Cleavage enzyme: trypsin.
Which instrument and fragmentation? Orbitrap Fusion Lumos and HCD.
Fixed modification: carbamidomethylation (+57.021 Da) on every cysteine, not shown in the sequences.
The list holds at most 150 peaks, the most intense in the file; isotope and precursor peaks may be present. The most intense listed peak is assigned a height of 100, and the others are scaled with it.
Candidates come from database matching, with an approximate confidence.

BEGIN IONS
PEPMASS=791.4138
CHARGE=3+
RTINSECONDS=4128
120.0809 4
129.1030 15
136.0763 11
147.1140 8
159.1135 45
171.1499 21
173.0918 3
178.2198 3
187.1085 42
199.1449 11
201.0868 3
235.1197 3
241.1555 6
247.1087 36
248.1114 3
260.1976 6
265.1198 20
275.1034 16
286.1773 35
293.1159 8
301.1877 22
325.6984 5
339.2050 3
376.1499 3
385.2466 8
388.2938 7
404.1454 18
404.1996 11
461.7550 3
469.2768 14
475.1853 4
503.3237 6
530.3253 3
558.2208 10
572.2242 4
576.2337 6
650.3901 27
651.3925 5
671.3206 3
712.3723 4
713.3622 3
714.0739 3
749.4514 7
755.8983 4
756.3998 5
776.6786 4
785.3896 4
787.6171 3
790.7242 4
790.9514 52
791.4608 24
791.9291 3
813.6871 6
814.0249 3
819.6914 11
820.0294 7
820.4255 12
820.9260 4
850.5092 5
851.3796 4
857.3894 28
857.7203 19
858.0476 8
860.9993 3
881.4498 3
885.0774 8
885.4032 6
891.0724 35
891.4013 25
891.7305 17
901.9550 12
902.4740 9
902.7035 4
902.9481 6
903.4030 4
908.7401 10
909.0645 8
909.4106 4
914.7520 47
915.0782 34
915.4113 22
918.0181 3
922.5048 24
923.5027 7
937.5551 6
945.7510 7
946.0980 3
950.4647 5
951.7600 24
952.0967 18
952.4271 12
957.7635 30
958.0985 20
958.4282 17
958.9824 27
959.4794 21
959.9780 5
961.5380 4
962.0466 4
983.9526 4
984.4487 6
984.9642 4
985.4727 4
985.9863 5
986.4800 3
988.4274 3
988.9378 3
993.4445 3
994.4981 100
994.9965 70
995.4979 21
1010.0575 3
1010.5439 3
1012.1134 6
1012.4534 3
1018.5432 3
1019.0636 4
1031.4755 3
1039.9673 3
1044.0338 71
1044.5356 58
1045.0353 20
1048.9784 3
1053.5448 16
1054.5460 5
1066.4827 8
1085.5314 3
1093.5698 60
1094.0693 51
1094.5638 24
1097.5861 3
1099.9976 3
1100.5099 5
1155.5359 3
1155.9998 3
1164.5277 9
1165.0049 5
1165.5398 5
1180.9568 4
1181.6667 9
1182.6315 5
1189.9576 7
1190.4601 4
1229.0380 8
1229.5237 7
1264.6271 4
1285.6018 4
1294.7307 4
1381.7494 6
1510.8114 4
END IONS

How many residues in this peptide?
It has 22 residues.

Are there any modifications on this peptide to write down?
Negative.

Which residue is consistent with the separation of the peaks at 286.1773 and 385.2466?
The gap amounts to 99.0693; the matching residue is valine (V) at residue mass 99.0684.

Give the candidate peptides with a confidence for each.
SVVVANYEESIKMPINEPAPGK 99%

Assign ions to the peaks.
y1 at 147.1140; y3 at 301.1877; y5 at 469.2768; y7 at 712.3723; y9 at 922.5048; y9++ at 461.7550; y10 at 1053.5448; y12 at 1294.7307; y13 at 1381.7494; y14 at 1510.8114; y14++ at 755.8983; y15++ at 820.4255; y16++ at 901.9550; y17++ at 958.9824; y18++ at 994.4981; y19++ at 1044.0338; y20++ at 1093.5698; b2 at 187.1085; b3 at 286.1773; b4 at 385.2466; y1-H2O at 129.1030; y17-NH3++ at 950.4647; y18-NH3++ at 985.9863; a2 at 159.1135; int. VV-CO at 171.1499; int. VV at 199.1449; int. YE-CO at 265.1198; int. YE-H2O at 275.1034; int. YE at 293.1159; immonium Y at 136.0763; y14++ iso1 at 756.3998; y15++ iso1 at 820.9260; y9 iso1 at 923.5027; y17++ iso1 at 959.4794; y17++ iso2 at 959.9780; y18-NH3++ iso1 at 986.4800; y18++ iso1 at 994.9965; y18++ iso2 at 995.4979; y19++ iso1 at 1044.5356; y19++ iso2 at 1045.0353; y10 iso1 at 1054.5460; y20++ iso1 at 1094.0693; y20++ iso2 at 1094.5638

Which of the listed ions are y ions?
y1, y3, y5, y7, y9, y10, y12, y13, y14, y15, y16, y17, y18, y19 and y20.

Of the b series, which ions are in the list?
b2, b3 and b4.

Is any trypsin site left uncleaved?
The chain stayed uncut after K12, which makes 1.

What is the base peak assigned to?
The peak at m/z 994.4981 comes from y18++, that is, the last 18 residues (ANYEESIKMPINEPAPGK), charge 2+.